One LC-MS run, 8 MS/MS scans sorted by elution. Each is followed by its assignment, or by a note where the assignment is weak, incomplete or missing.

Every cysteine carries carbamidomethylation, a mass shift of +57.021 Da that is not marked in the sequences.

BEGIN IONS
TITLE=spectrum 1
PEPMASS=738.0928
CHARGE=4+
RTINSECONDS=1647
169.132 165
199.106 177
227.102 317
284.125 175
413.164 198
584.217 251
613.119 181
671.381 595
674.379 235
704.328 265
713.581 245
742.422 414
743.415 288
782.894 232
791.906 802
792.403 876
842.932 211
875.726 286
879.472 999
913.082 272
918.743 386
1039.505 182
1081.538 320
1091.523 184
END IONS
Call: VPEGEEACGEAHTPPAVHSN[Deamidated]HAPVTQAR (confidence 55%)
Annotation: 169.132 -> a2, 199.106 -> int TP, 227.102 -> int PE, 284.125 -> int PEG, 413.164 -> int PEGE, 671.381 -> y6, 742.422 -> y7, 782.894 -> y15-H2O(2+), 791.906 -> y15(2+), 792.403 -> y15(2+) M+1, 879.472 -> y8, 1039.505 -> y20(2+), 1081.538 -> y10

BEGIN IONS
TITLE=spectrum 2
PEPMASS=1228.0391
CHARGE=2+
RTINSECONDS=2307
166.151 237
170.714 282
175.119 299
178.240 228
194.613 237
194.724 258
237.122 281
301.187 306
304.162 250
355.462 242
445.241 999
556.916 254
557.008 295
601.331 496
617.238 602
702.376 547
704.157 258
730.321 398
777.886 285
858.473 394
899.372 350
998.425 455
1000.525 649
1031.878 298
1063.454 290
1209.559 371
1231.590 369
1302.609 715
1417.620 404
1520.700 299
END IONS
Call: TYASTEQEQDAEEN[Deamidated]GVTGVSGPGK (confidence 85%)
Annotation: 237.122 -> a2, 301.187 -> y3, 445.241 -> y5, 601.331 -> y7, 702.376 -> y8, 858.473 -> y10, 1231.590 -> y13, 1302.609 -> y14, 1417.620 -> y15

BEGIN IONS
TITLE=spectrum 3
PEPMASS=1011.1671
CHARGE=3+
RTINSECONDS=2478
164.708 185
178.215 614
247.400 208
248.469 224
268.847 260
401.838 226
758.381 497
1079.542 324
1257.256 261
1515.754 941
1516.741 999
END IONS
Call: no reliable match

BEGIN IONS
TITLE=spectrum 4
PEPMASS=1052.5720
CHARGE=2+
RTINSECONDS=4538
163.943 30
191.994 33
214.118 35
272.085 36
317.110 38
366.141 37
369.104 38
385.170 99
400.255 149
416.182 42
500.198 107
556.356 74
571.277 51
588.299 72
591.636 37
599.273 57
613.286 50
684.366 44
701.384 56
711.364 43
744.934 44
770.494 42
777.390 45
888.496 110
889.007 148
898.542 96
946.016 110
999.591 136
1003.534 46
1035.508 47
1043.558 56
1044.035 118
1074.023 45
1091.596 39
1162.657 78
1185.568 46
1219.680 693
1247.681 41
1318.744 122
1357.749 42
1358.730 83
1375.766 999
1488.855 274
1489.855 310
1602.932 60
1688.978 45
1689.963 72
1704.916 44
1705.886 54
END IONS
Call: VNN[Deamidated]SSLIGVGYTQTLRPGVK (confidence 95%)
Annotation: 214.118 -> b2, 317.110 -> int NN[Deamidated]S, 400.255 -> y4, 416.182 -> b4, 556.356 -> y5, 599.273 -> b6-NH3, 711.364 -> b7-H2O, 744.934 -> y14(2+), 770.494 -> y7, 888.496 -> y17(2+), 898.542 -> y8, 946.016 -> y18(2+), 999.591 -> y9, 1043.558 -> prec-H2O(2+), 1162.657 -> y10, 1219.680 -> y11, 1318.744 -> y12, 1357.749 -> y13-H2O, 1358.730 -> y13-NH3, 1375.766 -> y13, 1488.855 -> y14, 1489.855 -> y14 M+1, 1688.978 -> y16

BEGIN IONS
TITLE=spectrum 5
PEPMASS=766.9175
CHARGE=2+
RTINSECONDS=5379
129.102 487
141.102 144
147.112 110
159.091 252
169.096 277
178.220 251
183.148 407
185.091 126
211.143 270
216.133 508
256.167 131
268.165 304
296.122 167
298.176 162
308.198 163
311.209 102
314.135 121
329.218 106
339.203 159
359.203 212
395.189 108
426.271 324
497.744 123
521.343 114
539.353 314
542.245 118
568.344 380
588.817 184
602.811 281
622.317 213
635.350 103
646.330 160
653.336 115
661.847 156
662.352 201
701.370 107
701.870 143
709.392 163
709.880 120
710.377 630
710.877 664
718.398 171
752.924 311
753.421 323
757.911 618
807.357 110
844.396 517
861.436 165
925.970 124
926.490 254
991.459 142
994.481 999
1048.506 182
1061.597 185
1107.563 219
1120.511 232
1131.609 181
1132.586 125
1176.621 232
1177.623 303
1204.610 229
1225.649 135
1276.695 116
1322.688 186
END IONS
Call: IPPLQADKEDPIS[Dehydrated]K (confidence 35%)
Annotation: 129.102 -> y1-H2O, 147.112 -> y1, 183.148 -> a2, 211.143 -> b2, 216.133 -> y2, 308.198 -> b3, 311.209 -> y3-H2O, 329.218 -> y3, 339.203 -> int PLQ, 395.189 -> int DPIS[Dehydrated], 426.271 -> y4, 602.811 -> b11(2+), 622.317 -> int PPLQAD, 653.336 -> y12-NH3(2+), 661.847 -> y12(2+), 662.352 -> y12(2+) M+1, 701.370 -> y13-H2O(2+), 701.870 -> y13-NH3(2+), 710.377 -> y13(2+), 710.877 -> y13(2+) M+1, 757.911 -> prec-H2O(2+), 1107.563 -> b10, 1176.621 -> a11, 1177.623 -> a11 M+1, 1204.610 -> b11, 1225.649 -> y11, 1322.688 -> y12

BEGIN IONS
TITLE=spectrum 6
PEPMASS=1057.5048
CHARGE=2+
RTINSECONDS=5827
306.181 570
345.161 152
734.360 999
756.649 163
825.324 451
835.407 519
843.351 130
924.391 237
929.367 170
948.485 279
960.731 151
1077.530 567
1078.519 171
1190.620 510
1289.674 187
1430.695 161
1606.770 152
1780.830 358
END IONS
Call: GLYSSSDDVIELTPSNFNR (confidence 90%)
Annotation: 306.181 -> a3, 734.360 -> y6, 825.324 -> b8, 835.407 -> y7, 924.391 -> b9, 948.485 -> y8, 1077.530 -> y9, 1190.620 -> y10, 1289.674 -> y11, 1606.770 -> y14, 1780.830 -> y16

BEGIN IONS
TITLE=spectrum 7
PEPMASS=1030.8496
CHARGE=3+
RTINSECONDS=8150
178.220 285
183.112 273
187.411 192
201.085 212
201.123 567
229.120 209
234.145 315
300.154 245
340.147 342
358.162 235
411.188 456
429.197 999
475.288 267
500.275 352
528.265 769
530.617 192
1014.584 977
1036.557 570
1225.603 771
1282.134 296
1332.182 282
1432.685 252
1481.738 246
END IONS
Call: EVEAVIPDHCIFASNTSALPISEIAAVSK, carrying a sodium ion in place of a proton (+21.982 Da) at an undetermined site (confidence 40%)
Annotation: 201.085 -> int EA, 201.123 -> a2, 229.120 -> b2, 234.145 -> y2, 300.154 -> int VEA, 340.147 -> b3-H2O, 358.162 -> b3, 411.188 -> b4-H2O, 429.197 -> b4, 475.288 -> y5, 500.275 -> a5, 528.265 -> b5, 1036.557 -> y10, 1225.603 -> y23(2+), 1282.134 -> y24(2+)

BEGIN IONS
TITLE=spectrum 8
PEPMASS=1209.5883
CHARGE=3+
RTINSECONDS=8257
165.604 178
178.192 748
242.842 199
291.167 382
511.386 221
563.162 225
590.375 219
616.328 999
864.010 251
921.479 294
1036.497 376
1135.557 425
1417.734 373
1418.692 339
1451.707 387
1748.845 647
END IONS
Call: ILSLACSPNGASFVCSAAAPSLTSQVDFSAPDIGSK at M+1 (confidence 55%)
Annotation: 291.167 -> y3, 616.328 -> y6, 921.479 -> y9, 1036.497 -> y10, 1135.557 -> y11, 1417.734 -> b14, 1451.707 -> y14, 1748.845 -> y17

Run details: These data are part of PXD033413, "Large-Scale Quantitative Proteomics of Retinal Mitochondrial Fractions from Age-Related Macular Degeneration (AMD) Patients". Organism of origin: Homo sapiens. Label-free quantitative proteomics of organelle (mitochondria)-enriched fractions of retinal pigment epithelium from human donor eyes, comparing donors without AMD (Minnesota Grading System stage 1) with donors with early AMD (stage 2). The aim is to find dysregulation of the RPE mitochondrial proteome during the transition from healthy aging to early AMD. The sample: material: retinal pigment epithelium, organelle-enriched fraction; clinical group: early AMD (Minnesota Grading System stage 2). For digestion, trypsin was used. Instrument = Orbitrap Fusion Lumos.